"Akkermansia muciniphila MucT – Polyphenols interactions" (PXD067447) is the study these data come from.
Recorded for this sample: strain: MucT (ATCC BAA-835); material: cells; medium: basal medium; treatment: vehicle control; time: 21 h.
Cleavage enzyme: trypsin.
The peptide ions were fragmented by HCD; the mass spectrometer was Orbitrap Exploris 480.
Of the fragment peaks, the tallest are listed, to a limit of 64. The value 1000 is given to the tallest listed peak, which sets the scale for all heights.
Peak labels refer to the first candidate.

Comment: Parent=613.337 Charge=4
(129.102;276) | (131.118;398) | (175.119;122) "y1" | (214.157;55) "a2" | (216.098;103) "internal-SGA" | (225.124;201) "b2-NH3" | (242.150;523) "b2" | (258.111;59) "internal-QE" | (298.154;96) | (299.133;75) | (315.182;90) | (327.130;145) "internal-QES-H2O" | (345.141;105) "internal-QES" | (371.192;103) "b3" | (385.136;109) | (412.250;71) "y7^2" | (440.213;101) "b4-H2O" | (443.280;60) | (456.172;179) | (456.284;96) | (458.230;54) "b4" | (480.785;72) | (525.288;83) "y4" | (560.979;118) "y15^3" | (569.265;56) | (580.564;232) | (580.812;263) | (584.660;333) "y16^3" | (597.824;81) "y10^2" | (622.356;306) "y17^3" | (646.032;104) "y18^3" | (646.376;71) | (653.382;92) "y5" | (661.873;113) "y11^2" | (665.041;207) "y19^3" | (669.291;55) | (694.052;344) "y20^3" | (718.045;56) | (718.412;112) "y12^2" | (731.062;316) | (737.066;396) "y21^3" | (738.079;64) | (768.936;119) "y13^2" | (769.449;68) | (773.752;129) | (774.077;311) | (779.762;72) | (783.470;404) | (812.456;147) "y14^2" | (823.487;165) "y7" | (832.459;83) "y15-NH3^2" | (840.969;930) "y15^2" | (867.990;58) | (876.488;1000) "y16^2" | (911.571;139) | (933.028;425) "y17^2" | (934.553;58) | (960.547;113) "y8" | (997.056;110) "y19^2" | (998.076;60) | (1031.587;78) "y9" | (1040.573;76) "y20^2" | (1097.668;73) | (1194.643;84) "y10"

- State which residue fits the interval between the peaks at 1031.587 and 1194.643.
  gap=163.056; residue=tyrosine (Y); residue mass=163.063

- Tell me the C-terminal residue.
  R, arginine.

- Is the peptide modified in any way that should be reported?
  No, none.

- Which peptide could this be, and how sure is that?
  * LQESGALAGSTLKYAHGLKNVHR (99%)

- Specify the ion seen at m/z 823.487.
  mz=823.487; ion=y7; description=the last 7 residues (GLKNVHR), charge 1+